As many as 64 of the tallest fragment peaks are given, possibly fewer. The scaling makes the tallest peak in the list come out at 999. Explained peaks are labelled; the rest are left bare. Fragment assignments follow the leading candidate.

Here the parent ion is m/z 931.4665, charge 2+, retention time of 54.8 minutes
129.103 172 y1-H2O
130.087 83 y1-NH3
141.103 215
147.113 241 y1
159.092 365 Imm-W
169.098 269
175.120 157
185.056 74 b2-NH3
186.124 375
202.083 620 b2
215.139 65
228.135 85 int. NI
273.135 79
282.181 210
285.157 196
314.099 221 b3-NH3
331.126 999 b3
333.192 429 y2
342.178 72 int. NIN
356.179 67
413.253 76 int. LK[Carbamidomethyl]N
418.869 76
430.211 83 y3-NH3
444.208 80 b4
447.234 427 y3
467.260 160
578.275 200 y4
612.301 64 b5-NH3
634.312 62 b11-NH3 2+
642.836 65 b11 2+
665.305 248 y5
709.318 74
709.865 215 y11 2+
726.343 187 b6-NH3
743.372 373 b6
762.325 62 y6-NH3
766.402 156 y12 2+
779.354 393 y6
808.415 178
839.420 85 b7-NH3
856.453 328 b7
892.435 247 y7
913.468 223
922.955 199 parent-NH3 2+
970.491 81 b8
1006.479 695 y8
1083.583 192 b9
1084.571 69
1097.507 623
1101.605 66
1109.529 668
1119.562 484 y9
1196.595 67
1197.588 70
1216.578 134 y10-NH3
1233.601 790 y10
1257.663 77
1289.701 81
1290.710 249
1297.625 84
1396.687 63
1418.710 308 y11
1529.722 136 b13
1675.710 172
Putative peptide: SNELK[Carbamidomethyl]NINLNSMNWK [90%]
Formula: C79H128N24O26S; Calculated mass: 1860.9152 Da; Explained intensity: 68%; Backbone bonds with an ion: 13 of 14; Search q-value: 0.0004; Species: Drosophila melanogaster

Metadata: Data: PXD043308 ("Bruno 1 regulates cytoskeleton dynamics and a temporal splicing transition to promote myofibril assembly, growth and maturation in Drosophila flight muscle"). Biological source: Drosophila melanogaster. Sample conditions: material: flight muscle. The sample was digested using trypsin. Data were collected with HCD fragmentation on Q Exactive HF.